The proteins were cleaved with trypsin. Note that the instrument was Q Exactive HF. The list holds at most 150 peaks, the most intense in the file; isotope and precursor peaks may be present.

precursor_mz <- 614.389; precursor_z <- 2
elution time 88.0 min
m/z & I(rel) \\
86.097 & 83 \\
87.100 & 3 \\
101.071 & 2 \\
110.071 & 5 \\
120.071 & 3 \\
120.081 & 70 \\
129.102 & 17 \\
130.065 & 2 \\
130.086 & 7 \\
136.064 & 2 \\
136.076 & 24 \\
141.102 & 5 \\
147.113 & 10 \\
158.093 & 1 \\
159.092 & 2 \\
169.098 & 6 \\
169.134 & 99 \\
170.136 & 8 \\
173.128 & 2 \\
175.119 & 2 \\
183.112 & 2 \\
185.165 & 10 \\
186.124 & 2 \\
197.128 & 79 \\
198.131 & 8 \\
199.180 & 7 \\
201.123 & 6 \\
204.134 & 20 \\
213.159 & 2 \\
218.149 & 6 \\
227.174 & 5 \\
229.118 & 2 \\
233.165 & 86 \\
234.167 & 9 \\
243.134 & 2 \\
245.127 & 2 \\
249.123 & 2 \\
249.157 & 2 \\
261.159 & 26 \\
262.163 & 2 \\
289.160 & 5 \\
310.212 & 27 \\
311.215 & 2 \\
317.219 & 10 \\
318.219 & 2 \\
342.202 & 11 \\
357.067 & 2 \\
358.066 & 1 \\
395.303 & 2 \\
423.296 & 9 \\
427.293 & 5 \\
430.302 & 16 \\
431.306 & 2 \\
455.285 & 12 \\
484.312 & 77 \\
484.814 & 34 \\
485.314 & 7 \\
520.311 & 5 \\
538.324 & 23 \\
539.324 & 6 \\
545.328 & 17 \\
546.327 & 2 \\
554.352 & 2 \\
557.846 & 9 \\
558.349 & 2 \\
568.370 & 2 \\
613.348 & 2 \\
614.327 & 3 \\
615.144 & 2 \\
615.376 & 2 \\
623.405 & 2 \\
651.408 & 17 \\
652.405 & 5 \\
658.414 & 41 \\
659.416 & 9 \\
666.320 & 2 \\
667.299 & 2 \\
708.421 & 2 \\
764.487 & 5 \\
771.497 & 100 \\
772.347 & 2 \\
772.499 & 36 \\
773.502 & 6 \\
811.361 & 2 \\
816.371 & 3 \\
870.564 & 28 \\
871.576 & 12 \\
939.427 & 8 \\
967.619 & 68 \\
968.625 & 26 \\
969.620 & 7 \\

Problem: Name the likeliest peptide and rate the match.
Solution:
#1 IFPVIIDILGK | 0.99

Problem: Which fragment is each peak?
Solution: 86.097 imm L/I, 87.100 imm L/I isotope, 120.081 imm F, 129.102 y1-H2O, 130.086 y1-NH3, 147.113 y1, 169.134 int PV-CO, 170.136 int PV-CO isotope, 185.165 int VI-CO, 186.124 y2-H2O, 197.128 int PV, 198.131 int PV isotope, 199.180 int II-CO, 201.123 int ID-CO, 204.134 y2, 213.159 int VI, 227.174 int II, 229.118 int ID, 233.165 a2, 234.167 a2 isotope, 245.127 int FP, 261.159 b2, 262.163 b2 isotope, 310.212 int PVI, 311.215 int PVI isotope, 317.219 y3, 342.202 int IID, 423.296 int PVII, 430.302 y4, 431.306 y4 isotope, 455.285 int IIDI, 484.312 y9++, 484.814 y9++ isotope, 485.314 y9++ 2nd isotope, 538.324 int PVIID, 539.324 int PVIID isotope, 545.328 y5, 546.327 y5 isotope, 557.846 y10++, 558.349 y10++ isotope, 651.408 int PVIIDI, 658.414 y6, 659.416 y6 isotope, 771.497 y7, 772.499 y7 isotope, 773.502 y7 2nd isotope, 870.564 y8, 967.619 y9, 968.625 y9 isotope, 969.620 y9 2nd isotope

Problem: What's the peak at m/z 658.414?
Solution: The peak at m/z 658.414 comes from y6, that is, the last 6 residues (IDILGK), charge 1+.

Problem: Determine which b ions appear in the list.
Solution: b2.